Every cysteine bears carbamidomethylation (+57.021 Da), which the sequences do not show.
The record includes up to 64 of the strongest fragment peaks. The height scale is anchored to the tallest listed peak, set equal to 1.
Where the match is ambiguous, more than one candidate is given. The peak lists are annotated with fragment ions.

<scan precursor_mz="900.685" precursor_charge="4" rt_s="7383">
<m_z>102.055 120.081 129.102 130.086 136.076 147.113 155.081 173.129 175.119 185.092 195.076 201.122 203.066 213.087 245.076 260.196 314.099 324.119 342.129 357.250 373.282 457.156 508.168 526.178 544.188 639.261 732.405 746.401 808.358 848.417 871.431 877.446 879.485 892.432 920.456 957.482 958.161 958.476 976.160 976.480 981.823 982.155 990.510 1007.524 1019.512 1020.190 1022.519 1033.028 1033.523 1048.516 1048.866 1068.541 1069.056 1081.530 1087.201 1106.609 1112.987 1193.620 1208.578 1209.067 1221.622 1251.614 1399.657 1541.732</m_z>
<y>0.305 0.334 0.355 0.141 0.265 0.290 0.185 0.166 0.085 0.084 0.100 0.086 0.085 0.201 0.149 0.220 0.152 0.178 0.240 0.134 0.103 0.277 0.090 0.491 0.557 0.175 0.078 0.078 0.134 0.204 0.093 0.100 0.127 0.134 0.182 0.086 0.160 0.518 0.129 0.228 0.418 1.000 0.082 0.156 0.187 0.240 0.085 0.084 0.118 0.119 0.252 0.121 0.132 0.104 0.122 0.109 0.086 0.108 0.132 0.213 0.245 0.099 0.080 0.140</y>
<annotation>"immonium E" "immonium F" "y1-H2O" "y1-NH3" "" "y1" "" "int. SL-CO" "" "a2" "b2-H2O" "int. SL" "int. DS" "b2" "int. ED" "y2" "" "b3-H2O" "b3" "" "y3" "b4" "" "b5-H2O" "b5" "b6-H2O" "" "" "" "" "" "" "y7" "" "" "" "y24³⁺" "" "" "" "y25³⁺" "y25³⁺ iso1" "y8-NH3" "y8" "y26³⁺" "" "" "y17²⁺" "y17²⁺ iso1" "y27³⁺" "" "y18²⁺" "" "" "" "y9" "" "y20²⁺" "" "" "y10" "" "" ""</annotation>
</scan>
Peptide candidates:
* (-17.03)-QTEDSLANEQDHLASKEEELKDVQNMNFLLK (confident, 99%)
Mods: cyclisation to pyroglutamate on the N-terminus
Calculated monoisotopic mass: 3598.7097 Da
Bonds covered: 16 of 30
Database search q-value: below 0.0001
Protein match: Kinectin (Ktn1, Q61595)
Location: 621-651

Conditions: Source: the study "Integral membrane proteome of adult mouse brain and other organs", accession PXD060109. This one is from Mus musculus. The sample: genotype: wild type; material: heart; extract: integral membrane fraction (carbonate-extracted); time: adult. The protease here was trypsin.